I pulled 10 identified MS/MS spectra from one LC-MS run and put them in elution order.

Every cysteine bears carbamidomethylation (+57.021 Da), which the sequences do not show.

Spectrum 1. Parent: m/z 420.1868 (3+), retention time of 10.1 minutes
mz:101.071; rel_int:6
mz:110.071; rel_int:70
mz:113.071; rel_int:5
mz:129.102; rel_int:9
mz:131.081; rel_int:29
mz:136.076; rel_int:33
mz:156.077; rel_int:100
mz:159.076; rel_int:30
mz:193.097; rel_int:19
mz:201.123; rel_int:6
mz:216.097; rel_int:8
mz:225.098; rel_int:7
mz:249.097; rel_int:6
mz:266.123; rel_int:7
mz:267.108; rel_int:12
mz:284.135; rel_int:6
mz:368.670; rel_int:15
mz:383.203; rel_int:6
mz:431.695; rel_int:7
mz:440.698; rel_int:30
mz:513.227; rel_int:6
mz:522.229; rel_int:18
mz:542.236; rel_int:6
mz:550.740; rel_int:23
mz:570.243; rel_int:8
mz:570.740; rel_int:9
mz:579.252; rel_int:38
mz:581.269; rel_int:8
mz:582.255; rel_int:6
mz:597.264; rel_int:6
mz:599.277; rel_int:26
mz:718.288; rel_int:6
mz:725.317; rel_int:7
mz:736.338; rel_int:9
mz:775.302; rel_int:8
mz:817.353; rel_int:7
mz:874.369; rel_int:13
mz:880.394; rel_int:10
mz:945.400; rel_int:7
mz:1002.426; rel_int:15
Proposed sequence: TGGYGSHSEVQH
Posterior probability: 99%
Chemical formula: C52H75N17O20 | Mass error: +0.9 ppm | Observed mass: 1257.539 Da | Specificity: one end was not made by the enzyme
Peaks accounted for:
ion	m/z
y1+	156.077
y2+	284.135
y3+	383.203
y5+	599.277
y6+	736.338
y6++	368.670
y8+	880.394
y8++	440.698
y9++	522.229
y10++	550.740
y11++	579.252
b2+	159.076
b3+	216.097
y2-H2O+	266.123
y2-NH3+	267.108
y5-H2O+	581.269
y5-NH3+	582.255
y8-H2O++	431.695
y9-H2O++	513.227
y11-H2O++	570.243
y11-NH3++	570.740
a2+	131.081
SH internal	225.098
imm Q	101.071
imm H	110.071
imm Y	136.076

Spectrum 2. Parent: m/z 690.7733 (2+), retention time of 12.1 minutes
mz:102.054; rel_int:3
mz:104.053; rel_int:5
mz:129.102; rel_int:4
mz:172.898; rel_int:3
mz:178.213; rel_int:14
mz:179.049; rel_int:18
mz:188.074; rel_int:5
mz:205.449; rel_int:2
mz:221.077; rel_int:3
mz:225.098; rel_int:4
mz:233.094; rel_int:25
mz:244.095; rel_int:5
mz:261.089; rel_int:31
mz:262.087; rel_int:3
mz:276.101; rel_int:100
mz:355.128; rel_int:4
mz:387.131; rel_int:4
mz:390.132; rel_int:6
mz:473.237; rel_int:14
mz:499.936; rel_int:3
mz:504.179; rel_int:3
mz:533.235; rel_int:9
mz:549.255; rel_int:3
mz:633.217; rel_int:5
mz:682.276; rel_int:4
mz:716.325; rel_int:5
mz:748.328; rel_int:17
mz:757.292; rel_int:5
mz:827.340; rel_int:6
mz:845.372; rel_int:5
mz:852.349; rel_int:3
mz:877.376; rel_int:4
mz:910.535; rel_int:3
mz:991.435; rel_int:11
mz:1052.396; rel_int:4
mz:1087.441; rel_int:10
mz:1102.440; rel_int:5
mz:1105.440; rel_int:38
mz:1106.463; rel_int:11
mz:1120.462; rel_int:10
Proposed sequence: MEENESQKCEP
Posterior probability: 95%
Chemical formula: C53H85N15O24S2 | Mass error: -0.9 ppm | Observed mass: 1379.532 Da | Specificity: one end was not made by the enzyme
Peaks accounted for:
ion	m/z
y4+	533.235
y6+	748.328
y7+	877.376
y8+	991.435
y9+	1120.462
b2+	261.089
b3+	390.132
b4+	504.179
b5+	633.217
y3-H2O+	387.131
y9-H2O+	1102.440
a2+	233.094
prec-NH3++	682.276
ESQK internal	473.237
imm E	102.054
imm M	104.053
b2+ isotope	262.087

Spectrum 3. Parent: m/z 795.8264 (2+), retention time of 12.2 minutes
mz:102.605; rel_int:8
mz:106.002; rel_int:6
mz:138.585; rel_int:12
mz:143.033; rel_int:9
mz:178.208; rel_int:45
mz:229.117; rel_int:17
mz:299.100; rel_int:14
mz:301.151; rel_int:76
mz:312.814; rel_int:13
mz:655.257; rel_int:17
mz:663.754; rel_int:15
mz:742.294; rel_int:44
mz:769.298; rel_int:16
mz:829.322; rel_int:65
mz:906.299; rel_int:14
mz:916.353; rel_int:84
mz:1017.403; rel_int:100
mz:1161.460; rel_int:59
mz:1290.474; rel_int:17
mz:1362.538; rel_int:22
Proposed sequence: LDGGSGSTSSSGCHPGGA
Posterior probability: 90%
Chemical formula: C60H95N21O28S | Mass error: +0.4 ppm | Observed mass: 1589.638 Da | Specificity: one end was not made by the enzyme
Peaks accounted for:
ion	m/z
y4+	301.151
y7+	655.257
y8+	742.294
y9+	829.322
y10+	916.353
y11+	1017.403
y13+	1161.460
y16+	1362.538
b2+	229.117
b14+	1290.474

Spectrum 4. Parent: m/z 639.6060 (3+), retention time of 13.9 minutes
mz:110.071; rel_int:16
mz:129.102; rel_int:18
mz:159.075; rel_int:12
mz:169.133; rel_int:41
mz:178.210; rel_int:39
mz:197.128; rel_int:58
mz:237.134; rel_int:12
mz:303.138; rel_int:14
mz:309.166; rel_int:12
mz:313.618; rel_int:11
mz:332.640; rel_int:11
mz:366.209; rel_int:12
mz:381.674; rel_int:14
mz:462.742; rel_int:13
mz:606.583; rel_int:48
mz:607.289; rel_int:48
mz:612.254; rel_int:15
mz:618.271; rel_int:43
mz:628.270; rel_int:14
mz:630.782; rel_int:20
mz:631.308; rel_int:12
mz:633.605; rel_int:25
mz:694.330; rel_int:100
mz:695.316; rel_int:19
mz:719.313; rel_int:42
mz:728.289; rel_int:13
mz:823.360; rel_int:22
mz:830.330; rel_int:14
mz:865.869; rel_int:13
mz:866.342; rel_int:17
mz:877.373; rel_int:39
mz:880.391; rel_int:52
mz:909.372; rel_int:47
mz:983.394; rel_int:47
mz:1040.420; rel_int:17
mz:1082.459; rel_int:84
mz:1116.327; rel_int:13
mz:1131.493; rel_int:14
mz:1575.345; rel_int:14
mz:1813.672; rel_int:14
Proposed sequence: VSM[+15.9949]KHYDCGESGNNFR
Posterior probability: 99%
Chemical formula: C78H117N25O28S2 | Mass error: +1.1 ppm | Observed mass: 1915.796 Da | Specificity: one end was not made by the enzyme
Peaks accounted for:
ion	m/z
y5+	607.289
y6+	694.330
y7+	823.360
y8+	880.391
y9+	1040.420
y12++	728.289
y14++	865.869
y15++	909.372
y15+++	606.583
b6++	381.674
b7+	877.373
b10++	612.254
prec-CH4SO+++	618.271
prec-H2O+++	633.605
imm H	110.071

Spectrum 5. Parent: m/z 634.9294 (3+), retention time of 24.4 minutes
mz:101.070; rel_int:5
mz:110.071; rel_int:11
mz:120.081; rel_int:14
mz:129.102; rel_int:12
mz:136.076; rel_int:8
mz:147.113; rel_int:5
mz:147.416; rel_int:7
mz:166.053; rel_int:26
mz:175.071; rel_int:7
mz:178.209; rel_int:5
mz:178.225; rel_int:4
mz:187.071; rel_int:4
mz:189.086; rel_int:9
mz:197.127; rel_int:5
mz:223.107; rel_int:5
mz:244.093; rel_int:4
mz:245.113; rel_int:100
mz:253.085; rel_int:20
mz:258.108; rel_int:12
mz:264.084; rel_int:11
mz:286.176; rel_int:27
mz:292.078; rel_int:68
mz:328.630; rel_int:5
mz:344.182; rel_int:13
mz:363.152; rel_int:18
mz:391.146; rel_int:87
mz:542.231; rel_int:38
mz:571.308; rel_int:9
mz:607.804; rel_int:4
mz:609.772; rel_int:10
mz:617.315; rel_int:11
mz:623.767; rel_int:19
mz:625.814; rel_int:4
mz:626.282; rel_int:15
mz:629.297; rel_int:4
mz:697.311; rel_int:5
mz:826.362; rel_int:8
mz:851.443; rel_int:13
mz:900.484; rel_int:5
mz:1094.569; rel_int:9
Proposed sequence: HEHHDVAEQYFQESM[+15.9949]
Posterior probability: 99%
Chemical formula: C81H111N23O29S | Mass error: +1.3 ppm | Observed mass: 1901.766 Da | Specificity: one end was not made by the enzyme
Peaks accounted for:
ion	m/z
y1+	166.053
y2+	253.085
b5++	328.630
b7+	826.362
b9++	542.231
b10++	623.767
b11++	697.311
y2-CH4SO+	189.086
imm Q	101.070
imm H	110.071
imm F	120.081
imm Y	136.076

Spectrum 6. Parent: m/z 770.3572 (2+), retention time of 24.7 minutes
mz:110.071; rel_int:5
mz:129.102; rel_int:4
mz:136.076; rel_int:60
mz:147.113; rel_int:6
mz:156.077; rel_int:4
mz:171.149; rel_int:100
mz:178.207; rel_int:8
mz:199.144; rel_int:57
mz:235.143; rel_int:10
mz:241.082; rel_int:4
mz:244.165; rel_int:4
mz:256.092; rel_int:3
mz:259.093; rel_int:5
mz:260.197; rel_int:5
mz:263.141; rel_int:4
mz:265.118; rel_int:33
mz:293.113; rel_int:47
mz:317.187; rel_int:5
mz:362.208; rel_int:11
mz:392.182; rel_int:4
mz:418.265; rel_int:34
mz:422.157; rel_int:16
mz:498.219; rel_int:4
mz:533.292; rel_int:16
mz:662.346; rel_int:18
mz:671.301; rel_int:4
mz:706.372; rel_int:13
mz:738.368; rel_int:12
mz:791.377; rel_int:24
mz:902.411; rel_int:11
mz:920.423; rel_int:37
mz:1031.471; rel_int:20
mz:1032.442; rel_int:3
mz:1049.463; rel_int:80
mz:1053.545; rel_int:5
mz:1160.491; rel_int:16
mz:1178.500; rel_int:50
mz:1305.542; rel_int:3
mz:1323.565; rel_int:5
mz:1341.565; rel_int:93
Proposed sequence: VVYEEEEEDGTLK
Posterior probability: 99%
Chemical formula: C66H102N14O28 | Mass error: +0.7 ppm | Observed mass: 1538.700 Da | Specificity: one end was not made by the enzyme
Peaks accounted for:
ion	m/z
y1+	147.113
y2+	260.197
y4+	418.265
y5+	533.292
y7+	791.377
y8+	920.423
y9+	1049.463
y10+	1178.500
y11+	1341.565
b2+	199.144
b3+	362.208
y1-H2O+	129.102
y8-H2O+	902.411
y9-NH3+	1032.442
y10-H2O+	1160.491
y11-H2O+	1323.565
a2+	171.149
VY-CO internal	235.143
EE-H2O internal	241.082
EE internal	259.093
VY internal	263.141
YE-CO internal	265.118
YE internal	293.113
VYE internal	392.182
YEE internal	422.157
imm Y	136.076

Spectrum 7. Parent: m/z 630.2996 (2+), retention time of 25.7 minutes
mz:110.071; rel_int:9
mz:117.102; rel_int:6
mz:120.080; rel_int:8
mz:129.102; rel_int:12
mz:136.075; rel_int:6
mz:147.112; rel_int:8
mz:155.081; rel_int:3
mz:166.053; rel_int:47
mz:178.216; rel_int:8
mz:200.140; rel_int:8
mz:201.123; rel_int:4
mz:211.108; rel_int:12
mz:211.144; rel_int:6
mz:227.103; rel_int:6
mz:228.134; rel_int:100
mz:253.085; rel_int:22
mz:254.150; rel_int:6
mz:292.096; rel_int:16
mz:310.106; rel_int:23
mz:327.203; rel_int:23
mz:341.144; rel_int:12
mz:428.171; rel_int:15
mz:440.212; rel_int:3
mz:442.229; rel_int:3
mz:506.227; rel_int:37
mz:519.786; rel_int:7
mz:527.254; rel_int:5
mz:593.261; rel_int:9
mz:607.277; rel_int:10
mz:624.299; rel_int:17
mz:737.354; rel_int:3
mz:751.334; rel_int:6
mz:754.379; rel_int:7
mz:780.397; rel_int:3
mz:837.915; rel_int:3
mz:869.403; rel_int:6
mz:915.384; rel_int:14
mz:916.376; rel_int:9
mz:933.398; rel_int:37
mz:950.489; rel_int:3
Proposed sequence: VQVPENSPVGSM[+15.9949]
Posterior probability: 99%
Chemical formula: C52H86N14O20S | Mass error: -1.4 ppm | Observed mass: 1258.585 Da | Specificity: one end was not made by the enzyme
Peaks accounted for:
ion	m/z
y1+	166.053
y2+	253.085
y3+	310.106
y5+	506.227
y6+	593.261
y9+	933.398
b2+	228.134
b3+	327.203
b7+	754.379
b9+	950.489
y3-H2O+	292.096
y5-CH4SO+	442.229
y9-CH4SO+	869.403
y9-H2O+	915.384
y9-NH3+	916.376
b2-NH3+	211.108
a2+	200.140
PE internal	227.103
PVG internal	254.150
PEN internal	341.144
PENS internal	428.171
VPEN internal	440.212
PENSPV internal	624.299

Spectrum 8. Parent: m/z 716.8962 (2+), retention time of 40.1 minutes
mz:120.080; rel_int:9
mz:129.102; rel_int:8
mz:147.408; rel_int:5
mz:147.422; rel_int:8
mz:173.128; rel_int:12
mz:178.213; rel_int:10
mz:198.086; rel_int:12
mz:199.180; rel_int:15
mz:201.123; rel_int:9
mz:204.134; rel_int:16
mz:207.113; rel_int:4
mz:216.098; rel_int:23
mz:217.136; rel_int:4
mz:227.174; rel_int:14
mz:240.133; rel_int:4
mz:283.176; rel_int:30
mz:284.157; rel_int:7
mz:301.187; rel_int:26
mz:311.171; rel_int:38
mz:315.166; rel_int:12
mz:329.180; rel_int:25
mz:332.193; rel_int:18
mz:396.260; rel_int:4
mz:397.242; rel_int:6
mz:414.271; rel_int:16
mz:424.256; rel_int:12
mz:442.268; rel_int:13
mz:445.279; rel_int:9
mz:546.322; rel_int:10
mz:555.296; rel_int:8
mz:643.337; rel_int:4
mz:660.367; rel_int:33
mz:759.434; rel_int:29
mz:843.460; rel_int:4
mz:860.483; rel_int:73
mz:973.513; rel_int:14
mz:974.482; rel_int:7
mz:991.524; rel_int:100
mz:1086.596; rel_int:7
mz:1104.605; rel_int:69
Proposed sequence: AGSILMTVNTLQGK
Posterior probability: 99%
Chemical formula: C61H109N17O20S | Mass error: +1.6 ppm | Observed mass: 1431.778 Da | Specificity: one end was not made by the enzyme
Peaks accounted for:
ion	m/z
y2+	204.134
y3+	332.193
y4+	445.279
y5+	546.322
y6+	660.367
y7+	759.434
y8+	860.483
y9+	991.524
y10+	1104.605
b3+	216.098
b4+	329.180
b5+	442.268
y1-H2O+	129.102
y3-NH3+	315.166
y6-NH3+	643.337
y8-NH3+	843.460
y9-H2O+	973.513
y10-H2O+	1086.596
b3-H2O+	198.086
b4-H2O+	311.171
b5-H2O+	424.256
b6-H2O+	555.296
a4+	301.187
a5+	414.271
SI-CO internal	173.128
IL-CO internal	199.180
SI internal	201.123
IL internal	227.174

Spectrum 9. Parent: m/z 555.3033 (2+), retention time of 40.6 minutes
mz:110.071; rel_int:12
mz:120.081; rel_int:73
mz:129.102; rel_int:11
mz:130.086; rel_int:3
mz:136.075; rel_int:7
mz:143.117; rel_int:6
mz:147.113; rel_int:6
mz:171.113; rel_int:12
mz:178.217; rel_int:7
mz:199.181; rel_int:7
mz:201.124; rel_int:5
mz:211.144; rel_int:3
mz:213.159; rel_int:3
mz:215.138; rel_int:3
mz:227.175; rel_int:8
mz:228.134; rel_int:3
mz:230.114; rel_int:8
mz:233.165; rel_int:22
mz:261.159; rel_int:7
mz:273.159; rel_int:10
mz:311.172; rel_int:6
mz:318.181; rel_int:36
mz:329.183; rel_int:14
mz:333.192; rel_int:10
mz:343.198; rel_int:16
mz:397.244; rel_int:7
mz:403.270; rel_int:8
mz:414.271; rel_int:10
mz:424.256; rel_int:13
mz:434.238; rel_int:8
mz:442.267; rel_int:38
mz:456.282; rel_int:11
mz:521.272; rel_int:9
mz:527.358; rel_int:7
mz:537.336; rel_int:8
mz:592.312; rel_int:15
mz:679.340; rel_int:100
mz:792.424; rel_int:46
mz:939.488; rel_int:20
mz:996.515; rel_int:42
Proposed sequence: LGFISASTWK
Posterior probability: 99%
Chemical formula: C53H80N12O14 | Mass error: +0.3 ppm | Observed mass: 1108.592 Da | Specificity: one end was not made by the enzyme
Peaks accounted for:
ion	m/z
y1+	147.113
y2+	333.192
y3+	434.238
y4+	521.272
y5+	592.312
y6+	679.340
y7+	792.424
y8+	939.488
y9+	996.515
b2+	171.113
b3+	318.181
y1-H2O+	129.102
y1-NH3+	130.086
a2+	143.117
IS internal	201.124
FI-CO internal	233.165
FI internal	261.159
imm F	120.081

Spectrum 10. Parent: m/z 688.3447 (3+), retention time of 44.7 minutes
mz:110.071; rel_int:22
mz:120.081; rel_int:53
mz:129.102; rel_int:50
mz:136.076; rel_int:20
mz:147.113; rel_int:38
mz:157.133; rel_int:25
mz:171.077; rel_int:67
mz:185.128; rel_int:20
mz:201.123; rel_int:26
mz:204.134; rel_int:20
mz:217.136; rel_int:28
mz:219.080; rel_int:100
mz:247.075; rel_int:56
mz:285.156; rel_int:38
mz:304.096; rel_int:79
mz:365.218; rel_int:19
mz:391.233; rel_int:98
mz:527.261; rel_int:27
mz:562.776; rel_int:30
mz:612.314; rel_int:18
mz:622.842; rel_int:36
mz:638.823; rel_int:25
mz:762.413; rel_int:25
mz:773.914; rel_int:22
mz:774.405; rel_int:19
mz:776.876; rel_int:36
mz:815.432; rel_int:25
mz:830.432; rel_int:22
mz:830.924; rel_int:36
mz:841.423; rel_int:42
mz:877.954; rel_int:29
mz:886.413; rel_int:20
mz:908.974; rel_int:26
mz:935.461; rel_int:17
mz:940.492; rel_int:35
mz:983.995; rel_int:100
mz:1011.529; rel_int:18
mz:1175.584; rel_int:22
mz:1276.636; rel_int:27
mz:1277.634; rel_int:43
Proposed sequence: DMGVNGLVTCSLTSHVPFK via the M+1 peak
Posterior probability: 85%
Next best: DMGVN[+0.9840]GLVTCSLTSHVPFK (confidence 5%)
Chemical formula: C89H144N24O28S2 | Observed mass: 2062.012 Da (M+1 peak)
Peaks accounted for for the first candidate:
ion	m/z
y1+	147.113
y3+	391.233
y7+	815.432
y10+	1175.584
y11+	1276.636
y11++	638.823
y15++	830.432
b2+	247.075
b3+	304.096
y1-H2O+	129.102
a2+	219.080
NGL internal	285.156
imm H	110.071
imm F	120.081
y15++ isotope	830.924
y11+ isotope	1277.634

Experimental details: Sample details: run type: standard; material: synthetic tryptic peptide pool. Which instrument and fragmentation? Orbitrap Fusion ETD and HCD. Material: synthetic peptides.